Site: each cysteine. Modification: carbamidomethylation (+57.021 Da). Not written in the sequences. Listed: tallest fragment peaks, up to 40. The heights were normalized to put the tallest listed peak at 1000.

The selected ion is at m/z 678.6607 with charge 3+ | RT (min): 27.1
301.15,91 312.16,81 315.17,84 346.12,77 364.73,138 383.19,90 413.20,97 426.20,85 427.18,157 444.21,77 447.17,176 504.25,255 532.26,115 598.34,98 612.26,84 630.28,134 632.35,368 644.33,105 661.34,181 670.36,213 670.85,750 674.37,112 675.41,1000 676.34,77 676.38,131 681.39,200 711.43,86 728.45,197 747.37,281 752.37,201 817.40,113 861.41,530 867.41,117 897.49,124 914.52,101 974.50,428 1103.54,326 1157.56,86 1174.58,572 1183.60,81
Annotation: 504.25: y6+ | 632.35: y7+ +K | 747.37: y8+ +D | 861.41: y9+ +N | 974.50: y10+ +I | 1103.54: y11+ +E | 1174.58: y12+ +A | 644.33: y13++ +I | 752.37: y15++ +TD | 867.41: y17++ +TE | 301.15: b3+ +SNV | 1157.56: y12-NH3+ | 315.17: int(NVT) | 346.12: int(ETD) | 447.17: int(TETD)
Putative peptide: SNVTETDIAEINDKGGSGAR
Estimated confidence: 99%
Mods: none; Theoretical neutral mass: 2032.9661 Da; Precursor mass error: -2.9 ppm; Backbone bonds with an ion: 10 of 19

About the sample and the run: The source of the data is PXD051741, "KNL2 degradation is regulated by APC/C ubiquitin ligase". Sample: Arabidopsis thaliana. The study asks how the kinetochore protein KNL2 is degraded in Arabidopsis and tests the role of the APC/C ubiquitin ligase. Tagged KNL2 was affinity-purified from Arabidopsis suspension cells, and the co-purified proteins were identified by gel-based LC-MS/MS to find interaction partners, including ubiquitin-pathway proteins. Sample details: extract: IgG bead affinity purification, in-gel tryptic digest. Protease: trypsin. The peptides were measured on maXis.